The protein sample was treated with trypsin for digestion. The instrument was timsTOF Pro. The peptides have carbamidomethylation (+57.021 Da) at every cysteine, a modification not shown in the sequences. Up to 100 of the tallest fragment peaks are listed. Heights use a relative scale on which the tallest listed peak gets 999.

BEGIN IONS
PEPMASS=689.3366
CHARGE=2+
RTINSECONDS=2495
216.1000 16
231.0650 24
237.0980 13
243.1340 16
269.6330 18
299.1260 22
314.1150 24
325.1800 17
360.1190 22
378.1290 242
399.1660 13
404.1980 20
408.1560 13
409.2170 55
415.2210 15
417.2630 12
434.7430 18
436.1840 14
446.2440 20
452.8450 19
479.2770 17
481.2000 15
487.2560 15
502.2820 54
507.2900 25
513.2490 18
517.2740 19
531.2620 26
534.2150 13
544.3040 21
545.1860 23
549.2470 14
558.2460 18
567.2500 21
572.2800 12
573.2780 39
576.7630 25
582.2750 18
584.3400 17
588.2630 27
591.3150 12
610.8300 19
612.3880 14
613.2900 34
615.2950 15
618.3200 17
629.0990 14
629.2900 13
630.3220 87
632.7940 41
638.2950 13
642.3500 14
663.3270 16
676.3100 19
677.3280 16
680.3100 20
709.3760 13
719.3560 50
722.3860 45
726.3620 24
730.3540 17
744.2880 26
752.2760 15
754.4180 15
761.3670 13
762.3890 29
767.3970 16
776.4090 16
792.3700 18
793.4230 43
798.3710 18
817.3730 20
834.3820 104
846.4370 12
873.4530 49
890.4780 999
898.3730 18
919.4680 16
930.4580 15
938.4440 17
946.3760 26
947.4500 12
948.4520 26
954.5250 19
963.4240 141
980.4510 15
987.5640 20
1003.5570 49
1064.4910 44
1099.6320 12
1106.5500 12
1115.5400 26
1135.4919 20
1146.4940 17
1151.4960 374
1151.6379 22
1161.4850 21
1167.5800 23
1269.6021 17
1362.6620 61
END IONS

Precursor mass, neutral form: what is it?
(m/z − 1.00728) × 2 = 1376.659 Da.

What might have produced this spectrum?
LISTEDFYSFR
ID confidence: 99%

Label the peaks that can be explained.
1151.4960 y9, 963.4240 y7, 834.3820 y6, 409.2170 y3, 719.3560 y5, 632.7940 y10²⁺, 946.3760 y7-NH3, 544.3040 b5, 567.2500 y9-H2O²⁺, 572.2800 y4

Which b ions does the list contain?
b5.

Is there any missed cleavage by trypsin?
There are none.